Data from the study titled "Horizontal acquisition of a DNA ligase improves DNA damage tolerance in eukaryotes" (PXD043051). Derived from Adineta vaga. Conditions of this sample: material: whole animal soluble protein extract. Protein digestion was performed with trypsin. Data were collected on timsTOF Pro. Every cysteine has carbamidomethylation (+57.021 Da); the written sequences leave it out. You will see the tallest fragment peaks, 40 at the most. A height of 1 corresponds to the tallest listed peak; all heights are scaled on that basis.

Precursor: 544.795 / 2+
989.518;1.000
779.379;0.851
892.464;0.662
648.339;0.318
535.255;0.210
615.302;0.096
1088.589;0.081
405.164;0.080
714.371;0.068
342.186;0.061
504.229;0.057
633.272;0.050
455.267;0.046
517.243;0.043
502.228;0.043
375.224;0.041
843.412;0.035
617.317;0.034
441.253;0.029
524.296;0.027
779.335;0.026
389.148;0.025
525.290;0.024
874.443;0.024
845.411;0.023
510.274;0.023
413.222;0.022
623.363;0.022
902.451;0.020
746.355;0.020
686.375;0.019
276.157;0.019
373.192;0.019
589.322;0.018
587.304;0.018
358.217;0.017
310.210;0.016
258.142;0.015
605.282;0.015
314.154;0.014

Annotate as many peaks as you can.
989.52: y8
779.38: y6
892.46: y7
648.34: y5
535.26: y4
615.30: internal PLMLC
1088.59: prec
405.16: internal MLC
714.37: b6
342.19: internal PLM
504.23: internal MLCV
455.27: internal PLML
517.24: y4-H2O
375.22: y3
441.25: b4
389.15: internal CVE
686.38: a6
276.16: y2
373.19: internal LCV
358.22: internal LML
310.21: b3
258.14: y2-H2O

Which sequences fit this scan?
VPLMLCVEK, 99%

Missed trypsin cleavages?
None.

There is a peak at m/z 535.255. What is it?
m/z 535.255 is identified as y4, representing the last 4 residues (CVEK), charge 1+.

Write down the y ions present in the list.
y2, y3, y4, y5, y6, y7 and y8.

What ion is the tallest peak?
The ion y8 gives the peak at m/z 989.518; it corresponds to the last 8 residues (PLMLCVEK), charge 1+.